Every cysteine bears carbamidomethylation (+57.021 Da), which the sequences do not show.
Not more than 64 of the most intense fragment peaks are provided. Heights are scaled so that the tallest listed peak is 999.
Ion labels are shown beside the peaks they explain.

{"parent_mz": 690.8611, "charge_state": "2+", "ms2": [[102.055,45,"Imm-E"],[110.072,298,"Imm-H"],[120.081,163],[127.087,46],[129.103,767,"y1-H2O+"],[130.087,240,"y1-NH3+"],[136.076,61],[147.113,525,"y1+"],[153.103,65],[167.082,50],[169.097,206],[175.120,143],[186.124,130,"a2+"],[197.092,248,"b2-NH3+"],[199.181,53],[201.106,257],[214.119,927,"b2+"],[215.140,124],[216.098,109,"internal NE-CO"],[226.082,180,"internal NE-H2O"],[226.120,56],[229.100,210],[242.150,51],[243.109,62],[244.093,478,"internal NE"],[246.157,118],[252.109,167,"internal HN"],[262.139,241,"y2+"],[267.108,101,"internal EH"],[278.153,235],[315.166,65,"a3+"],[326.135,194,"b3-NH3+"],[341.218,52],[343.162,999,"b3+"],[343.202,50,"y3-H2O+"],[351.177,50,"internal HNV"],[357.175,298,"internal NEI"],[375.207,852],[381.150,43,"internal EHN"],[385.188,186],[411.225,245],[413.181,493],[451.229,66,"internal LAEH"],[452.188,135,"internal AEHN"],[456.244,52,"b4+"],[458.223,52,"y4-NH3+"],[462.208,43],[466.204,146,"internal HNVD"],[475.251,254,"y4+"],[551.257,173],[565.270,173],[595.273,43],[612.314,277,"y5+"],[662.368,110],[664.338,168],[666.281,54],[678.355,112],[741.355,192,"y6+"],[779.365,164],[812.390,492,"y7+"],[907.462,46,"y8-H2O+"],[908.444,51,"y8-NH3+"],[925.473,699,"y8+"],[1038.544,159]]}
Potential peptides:
* VNEILAEHNVDK [confident]
Theoretical neutral mass: 1379.7045 Da | Share of listed intensity explained: 64% | Bonds covered: 9 of 11 | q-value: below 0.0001 | Taxon: Neurospora crassa | Measured neutral mass: 1379.708 Da | Order taken from the database: V1-N2, N9-V10

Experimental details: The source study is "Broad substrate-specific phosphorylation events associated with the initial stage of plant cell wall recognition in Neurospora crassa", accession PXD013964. Source species: Neurospora crassa. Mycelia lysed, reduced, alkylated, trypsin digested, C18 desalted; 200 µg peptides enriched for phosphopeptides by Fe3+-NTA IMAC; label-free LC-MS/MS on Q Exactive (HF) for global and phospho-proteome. Digestion protease: trypsin.